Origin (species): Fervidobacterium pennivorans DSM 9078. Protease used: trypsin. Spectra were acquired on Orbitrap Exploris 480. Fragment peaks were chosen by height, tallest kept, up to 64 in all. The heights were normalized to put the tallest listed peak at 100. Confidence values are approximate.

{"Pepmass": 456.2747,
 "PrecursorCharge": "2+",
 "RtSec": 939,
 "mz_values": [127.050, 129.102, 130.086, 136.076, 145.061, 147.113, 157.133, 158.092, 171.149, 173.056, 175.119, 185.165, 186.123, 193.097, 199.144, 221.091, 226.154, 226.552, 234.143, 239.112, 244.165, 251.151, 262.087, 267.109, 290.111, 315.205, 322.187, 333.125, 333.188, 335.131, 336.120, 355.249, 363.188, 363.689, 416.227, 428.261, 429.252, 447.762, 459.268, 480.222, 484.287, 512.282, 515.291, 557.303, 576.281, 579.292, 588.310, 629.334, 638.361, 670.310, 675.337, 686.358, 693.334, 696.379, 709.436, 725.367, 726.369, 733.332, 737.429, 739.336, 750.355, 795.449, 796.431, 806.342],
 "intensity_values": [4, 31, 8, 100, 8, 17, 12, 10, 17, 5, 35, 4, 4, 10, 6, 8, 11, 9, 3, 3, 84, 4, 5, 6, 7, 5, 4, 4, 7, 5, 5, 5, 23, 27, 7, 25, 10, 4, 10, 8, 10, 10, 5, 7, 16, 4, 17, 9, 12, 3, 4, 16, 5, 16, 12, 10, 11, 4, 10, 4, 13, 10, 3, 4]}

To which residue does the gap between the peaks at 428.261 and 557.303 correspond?
The match is glutamate (E): gap 129.042, residue mass 129.043.

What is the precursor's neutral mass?
910.535 Da; that is (m/z − 1.00728) times 2.

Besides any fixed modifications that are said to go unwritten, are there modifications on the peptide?
No reportable modification.

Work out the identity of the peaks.
175.119 [y1+] | 428.261 [y4+] | 557.303 [y5+] | 199.144 [b2+] | 355.249 [b3+] | 484.287 [b4+] | 638.361 [b6+] | 737.429 [b7+] | 158.092 [y1-NH3+] | 696.379 [y6-NH3+] | 795.449 [y7-NH3+] | 171.149 [a2+] | 709.436 [a7+] | 447.762 [parent-NH3++]

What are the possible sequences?
VVREPGVR (0.98)
Probably co-isolated: YGNVM(ox)ASR, 2+, precursor 457.21. Ions: 221.091 [b2+] | 333.188 [y3+] | 480.222 [y4+] | 579.292 [y5+] | 693.334 [y6+] | 750.355 [y7+]